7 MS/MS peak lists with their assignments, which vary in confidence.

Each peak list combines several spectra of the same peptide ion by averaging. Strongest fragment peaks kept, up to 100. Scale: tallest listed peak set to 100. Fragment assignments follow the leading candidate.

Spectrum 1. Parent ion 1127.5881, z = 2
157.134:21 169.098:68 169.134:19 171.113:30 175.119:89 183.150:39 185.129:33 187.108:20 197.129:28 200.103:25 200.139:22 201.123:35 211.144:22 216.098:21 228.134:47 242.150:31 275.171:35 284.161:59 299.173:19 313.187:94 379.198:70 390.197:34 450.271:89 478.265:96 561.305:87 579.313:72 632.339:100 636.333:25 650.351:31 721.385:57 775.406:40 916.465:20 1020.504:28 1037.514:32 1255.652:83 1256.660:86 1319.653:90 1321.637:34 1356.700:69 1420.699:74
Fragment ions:
175.119  y1 +R
775.406  y7
1319.653  y11
1420.699  y12 +T
379.198  b4
478.265  b5 +V
579.313  b6 +T
650.351  b7 +A
721.385  b8 +A
1255.652  y11-CH4SO
1356.700  y12-CH4SO
561.305  b6-H2O
632.339  b7-H2O
450.271  a5
157.134  int. AI-CO
169.098  int. PA
171.113  int. IG
183.150  int. PI-CO
185.129  int. AI
201.123  int. VT
211.144  int. PI
1256.660  y11-CH4SO iso1
Sequences that fit:
1) Q(-17.03)PIGVTAAITPWNFPAAM(+15.99)ITR	high
Share of listed intensity explained: 70%
From protein: Succinate-semialdehyde dehydrogenase [NADP(+)] GabD (gabD, P25526)

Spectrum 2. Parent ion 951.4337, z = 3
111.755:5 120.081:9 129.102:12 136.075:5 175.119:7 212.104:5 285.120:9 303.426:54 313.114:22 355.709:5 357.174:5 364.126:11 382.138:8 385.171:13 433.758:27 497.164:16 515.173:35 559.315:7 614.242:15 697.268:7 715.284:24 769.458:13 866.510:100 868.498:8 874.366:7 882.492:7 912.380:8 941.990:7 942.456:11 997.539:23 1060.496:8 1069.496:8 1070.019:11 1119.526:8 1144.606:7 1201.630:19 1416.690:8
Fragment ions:
175.119  y1 +R
559.315  y5
769.458  y7 +PL
866.510  y8 +P
433.758  y8^2
997.539  y9 +M
1144.606  y10 +F
1201.630  y11 +G
1416.690  y13 +NT
1069.496  y20^2
313.114  b4
515.173  b6 +SD
614.242  b7 +V
715.284  b8 +T
1060.496  y20-H2O^2
382.138  b5-H2O
497.164  b6-H2O
697.268  b8-H2O
285.120  a4
120.081  immonium F
Sequences that fit:
1) Q(-17.03)GGSSDVTPN(+0.98)GFSAM(+15.99)NTGFMPPLAAIER	moderate
2) Q(-17.03)GGSSDVTPNGFSAM(+15.99)N(+0.98)TGFMPPLAAIER	very low

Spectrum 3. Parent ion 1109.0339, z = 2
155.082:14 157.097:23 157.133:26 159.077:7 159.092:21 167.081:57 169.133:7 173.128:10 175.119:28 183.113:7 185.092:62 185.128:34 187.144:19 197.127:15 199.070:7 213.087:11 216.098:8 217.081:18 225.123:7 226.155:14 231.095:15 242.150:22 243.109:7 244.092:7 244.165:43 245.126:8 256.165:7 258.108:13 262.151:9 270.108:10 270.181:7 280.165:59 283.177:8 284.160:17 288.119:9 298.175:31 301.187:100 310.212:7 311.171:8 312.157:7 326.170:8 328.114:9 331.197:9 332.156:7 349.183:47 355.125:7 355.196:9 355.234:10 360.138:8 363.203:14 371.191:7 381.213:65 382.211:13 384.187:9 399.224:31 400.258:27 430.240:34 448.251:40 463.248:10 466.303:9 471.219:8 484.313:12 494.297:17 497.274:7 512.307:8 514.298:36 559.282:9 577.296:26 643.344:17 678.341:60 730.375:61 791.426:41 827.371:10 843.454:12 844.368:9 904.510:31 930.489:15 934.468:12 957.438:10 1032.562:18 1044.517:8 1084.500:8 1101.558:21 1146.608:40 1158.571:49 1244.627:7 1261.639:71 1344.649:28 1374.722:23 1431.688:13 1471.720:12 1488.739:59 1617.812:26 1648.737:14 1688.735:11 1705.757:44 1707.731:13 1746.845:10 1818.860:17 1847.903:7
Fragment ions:
244.165  y2 +PK
301.187  y3 +G
400.258  y4 +V
514.298  y5 +N
643.344  y6 +E
730.375  y7 +S
843.454  y8 +I
930.489  y9 +S
1044.517  y10 +N
1101.558  y11 +G
1158.571  y12 +G
1344.649  y13 +W
1431.688  y14 +S
1648.737  y16 +C(+57.02)G
1705.757  y17 +G
1818.860  y18 +L
185.092  b2 +PS
298.175  b3 +L
399.224  b4 +T
512.307  b5 +L
226.155  y2-H2O
283.177  y3-H2O
284.160  y3-NH3
497.274  y5-NH3
1688.735  y17-NH3
844.368  y17-H2O^2
167.081  b2-H2O
280.165  b3-H2O
381.213  b4-H2O
494.297  b5-H2O
157.097  a2
270.181  a3
484.313  a5
155.082  int. GP
199.070  int. SE-H2O
216.098  int. EN-CO
217.081  int. SE
244.092  int. EN
159.092  immonium W
382.211  b4-H2O iso1
Sequences that fit:
1) PSLTLGC(+57.02)GSWGGNSISENVGPK	very high
Share of listed intensity explained: 50%
From protein: Bifunctional aldehyde-alcohol dehydrogenase AdhE (adhE, P0A9Q7)

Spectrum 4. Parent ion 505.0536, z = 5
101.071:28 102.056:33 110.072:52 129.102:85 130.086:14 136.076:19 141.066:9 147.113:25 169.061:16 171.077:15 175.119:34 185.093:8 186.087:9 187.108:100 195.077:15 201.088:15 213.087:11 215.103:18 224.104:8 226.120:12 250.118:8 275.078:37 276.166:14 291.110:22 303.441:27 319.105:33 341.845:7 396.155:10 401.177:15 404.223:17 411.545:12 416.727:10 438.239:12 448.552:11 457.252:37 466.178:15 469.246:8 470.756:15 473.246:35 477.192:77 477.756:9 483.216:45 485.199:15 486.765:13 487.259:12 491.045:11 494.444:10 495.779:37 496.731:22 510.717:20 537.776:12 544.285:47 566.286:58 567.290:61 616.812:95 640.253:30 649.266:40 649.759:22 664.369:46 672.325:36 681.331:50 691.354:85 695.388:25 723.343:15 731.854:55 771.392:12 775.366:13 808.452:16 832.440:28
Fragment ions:
175.119  y1 +R
276.166  y2 +T
404.223  y3 +Q
567.290  y4 +Y
695.388  y5 +K
832.440  y6 +H
416.727  y6^2
537.776  y8^2 +NQ
566.286  y9^2 +G
616.812  y10^2 +T
411.545  y10^3
681.331  y11^2 +E
731.854  y12^2 +T
775.366  y13^2 +S
186.087  b2 +QG
486.765  b10^2
672.325  y11-H2O^2
723.343  y12-NH3^2
169.061  b2-NH3
485.199  b6-NH3
477.756  b10-H2O^2
101.071  a1
401.177  int. TGNQ
102.056  immonium E
110.072  immonium H
136.076  immonium Y
487.259  b10^2 iso1
Sequences that fit:
1) QGTSGAKIQTSTETGNQHKYQTR	very high
Share of listed intensity explained: 40%
From protein: TraT complement resistance protein (traT, P13979)

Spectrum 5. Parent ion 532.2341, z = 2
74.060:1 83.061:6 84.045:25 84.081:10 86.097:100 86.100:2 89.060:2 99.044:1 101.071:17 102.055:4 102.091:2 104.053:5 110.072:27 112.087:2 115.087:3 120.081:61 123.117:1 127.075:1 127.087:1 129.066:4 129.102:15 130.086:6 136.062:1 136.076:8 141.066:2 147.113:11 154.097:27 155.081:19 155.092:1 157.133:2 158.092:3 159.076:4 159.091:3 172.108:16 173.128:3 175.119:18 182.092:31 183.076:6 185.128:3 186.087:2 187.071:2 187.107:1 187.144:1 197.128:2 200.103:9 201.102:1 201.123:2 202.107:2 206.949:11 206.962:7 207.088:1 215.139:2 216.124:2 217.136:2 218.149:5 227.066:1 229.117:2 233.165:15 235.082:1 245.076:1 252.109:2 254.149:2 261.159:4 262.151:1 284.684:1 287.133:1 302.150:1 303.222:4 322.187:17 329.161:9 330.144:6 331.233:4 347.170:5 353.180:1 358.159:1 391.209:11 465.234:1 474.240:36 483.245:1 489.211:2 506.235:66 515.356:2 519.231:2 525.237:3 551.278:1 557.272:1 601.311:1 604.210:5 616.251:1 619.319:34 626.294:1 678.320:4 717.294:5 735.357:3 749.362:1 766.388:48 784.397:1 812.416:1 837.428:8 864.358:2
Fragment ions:
175.119  y1 +R
322.187  y2 +F
604.210  y4 +DS(+79.97)
717.294  y5 +I
864.358  y6 +F
200.103  b2 +QA
347.170  b3 +F
158.092  y1-NH3
391.209  y3-H3PO4
506.235  y4-H3PO4
619.319  y5-H3PO4
766.388  y6-H3PO4
837.428  y7-H3PO4
182.092  b2-H2O
183.076  b2-NH3
329.161  b3-H2O
330.144  b3-NH3
557.272  b5-H2O
101.071  a1
172.108  a2
483.245  p-H3PO4^2
201.123  int. ID-CO
229.117  int. ID
233.165  int. FI-CO
261.159  int. FI
84.045  immonium Q-NH3
86.097  immonium L/I
112.087  immonium R-NH3
120.081  immonium F
201.102  b2 iso1
Sequences that fit:
1) QAFIDS(+79.97)FR	very high
Share of listed intensity explained: 64%
From protein: T-protein (tyrA, P07023)

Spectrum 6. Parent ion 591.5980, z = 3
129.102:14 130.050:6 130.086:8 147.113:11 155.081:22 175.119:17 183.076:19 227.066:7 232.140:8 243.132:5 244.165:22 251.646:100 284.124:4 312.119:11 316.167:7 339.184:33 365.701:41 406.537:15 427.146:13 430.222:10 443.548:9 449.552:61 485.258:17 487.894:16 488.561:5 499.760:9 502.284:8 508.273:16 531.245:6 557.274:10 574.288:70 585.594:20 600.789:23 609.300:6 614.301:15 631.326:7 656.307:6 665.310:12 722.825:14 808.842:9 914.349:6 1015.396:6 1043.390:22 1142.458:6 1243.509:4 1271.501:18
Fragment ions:
175.119  y1 +R
232.140  y2 +G
502.284  y5 +GGR
251.646  y5^2
631.326  y6 +E
316.167  y6^2
365.701  y7^2 +V
430.222  y8^2 +E
508.273  y9^2 +R
609.300  y11^2 +SD
487.894  y13^3 +DE
183.076  b2 +Q(-17.03)A
312.119  b3 +E
427.146  b4 +D
914.349  b8
1043.390  b9 +E
1142.458  b10 +V
1271.501  b11 +E
485.258  y5-NH3
243.132  y5-NH3^2
614.301  y6-NH3
499.760  y9-NH3^2
557.274  y10-NH3^2
600.789  y11-NH3^2
665.310  y12-NH3^2
722.825  y13-NH3^2
155.081  a2
284.124  a3
1015.396  a9
1243.509  a11
585.594  p-H2O^3
Sequences that fit:
1) Q(-17.03)AEDESDREVEGGRGR	very high
Share of listed intensity explained: 64%
From protein: Translation initiation factor IF-2 (infB, P0A705)

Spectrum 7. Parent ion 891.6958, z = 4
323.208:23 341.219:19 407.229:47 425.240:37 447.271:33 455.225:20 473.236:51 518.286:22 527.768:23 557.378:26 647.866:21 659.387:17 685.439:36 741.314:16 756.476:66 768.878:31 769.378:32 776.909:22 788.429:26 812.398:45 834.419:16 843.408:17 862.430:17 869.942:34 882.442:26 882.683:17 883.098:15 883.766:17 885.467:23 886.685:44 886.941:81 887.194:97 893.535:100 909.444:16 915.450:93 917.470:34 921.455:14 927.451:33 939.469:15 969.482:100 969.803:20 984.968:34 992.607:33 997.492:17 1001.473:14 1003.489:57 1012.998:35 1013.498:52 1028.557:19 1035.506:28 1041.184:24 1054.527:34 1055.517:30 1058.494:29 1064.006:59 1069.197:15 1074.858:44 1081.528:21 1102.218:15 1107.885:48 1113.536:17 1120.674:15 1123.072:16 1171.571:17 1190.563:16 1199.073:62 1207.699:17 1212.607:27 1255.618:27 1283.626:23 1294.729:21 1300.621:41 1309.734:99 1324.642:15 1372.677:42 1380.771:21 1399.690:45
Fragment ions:
557.378  y5
685.439  y6 +Q
756.476  y7 +A
893.535  y8 +H
447.271  y8^2
992.607  y9 +V
1120.674  y10 +Q
1207.699  y11 +S
1294.729  y12 +S
647.866  y12^2
776.909  y14^2 +EE
834.419  y15^2 +D
869.942  y16^2 +A
927.451  y17^2 +D
984.968  y18^2 +N(+0.98)
1035.506  y19^2 +T
1064.006  y20^2 +G
1113.536  y21^2 +V
1324.642  y25^2
341.219  b3 +QIV
1190.563  y23-H2O^2
323.208  b3-H2O
425.240  b4-NH3
997.492  b19-H2O^2
887.194  p-H2O^4
Sequences that fit:
1) QIVTLTYPHIGN(+0.98)VGTN(+0.98)DADEESSQVHAQGLVIR	very high
Share of listed intensity explained: 32%
From protein: Carbamoyl phosphate synthase small chain (carA, P0A6F1)

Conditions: Sample origin: Escherichia coli. The technique used to fragment the peptides was HCD.